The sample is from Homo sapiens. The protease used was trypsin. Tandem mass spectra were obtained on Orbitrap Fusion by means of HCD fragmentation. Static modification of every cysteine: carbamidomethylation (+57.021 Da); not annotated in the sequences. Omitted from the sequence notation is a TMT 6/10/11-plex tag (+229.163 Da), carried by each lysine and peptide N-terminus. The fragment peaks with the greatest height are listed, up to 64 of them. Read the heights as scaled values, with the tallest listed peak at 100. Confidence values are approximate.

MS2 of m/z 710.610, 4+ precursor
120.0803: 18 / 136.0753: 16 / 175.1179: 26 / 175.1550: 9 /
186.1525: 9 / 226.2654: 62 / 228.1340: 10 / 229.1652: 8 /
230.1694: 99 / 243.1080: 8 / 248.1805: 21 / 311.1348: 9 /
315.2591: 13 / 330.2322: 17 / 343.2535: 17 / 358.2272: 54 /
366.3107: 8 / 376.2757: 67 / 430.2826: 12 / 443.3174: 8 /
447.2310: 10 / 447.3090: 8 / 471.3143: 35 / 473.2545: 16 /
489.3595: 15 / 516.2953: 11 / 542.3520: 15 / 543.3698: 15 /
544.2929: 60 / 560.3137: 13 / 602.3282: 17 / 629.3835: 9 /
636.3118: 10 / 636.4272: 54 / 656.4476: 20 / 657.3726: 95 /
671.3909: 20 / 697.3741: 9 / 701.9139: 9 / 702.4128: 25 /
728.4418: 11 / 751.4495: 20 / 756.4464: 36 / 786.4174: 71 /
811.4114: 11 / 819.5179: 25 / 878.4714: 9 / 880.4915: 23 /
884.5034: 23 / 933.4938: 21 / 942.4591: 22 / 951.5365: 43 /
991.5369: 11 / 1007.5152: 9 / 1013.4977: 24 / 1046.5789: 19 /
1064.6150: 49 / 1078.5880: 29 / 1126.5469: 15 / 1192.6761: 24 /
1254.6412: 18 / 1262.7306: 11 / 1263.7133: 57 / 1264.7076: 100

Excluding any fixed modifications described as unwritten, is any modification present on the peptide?
No, none.

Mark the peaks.
y1 = 175.1179, cleaved tag = 230.1694, y4 = 447.2310, b2 = 473.2545, a3 = 516.2953, b3 = 544.2929, y5 = 560.3137, a4 = 629.3835, b4 = 657.3726, y6 = 697.3741, b5 = 756.4464, y7 = 811.4114, b6 = 884.5034, y8 = 942.4591, y9 = 1013.4977, y11 = 1254.6412

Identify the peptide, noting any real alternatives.
ENALVQMADANQAQLAMNHLSGQR
How sure: almost certain

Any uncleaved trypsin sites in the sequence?
None were missed.

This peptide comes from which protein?
Polypyrimidine tract-binding protein 3 (PTBP3, O95758), residues 396 to 419.

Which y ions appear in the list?
y1, y4, y5, y6, y7, y8, y9 and y11.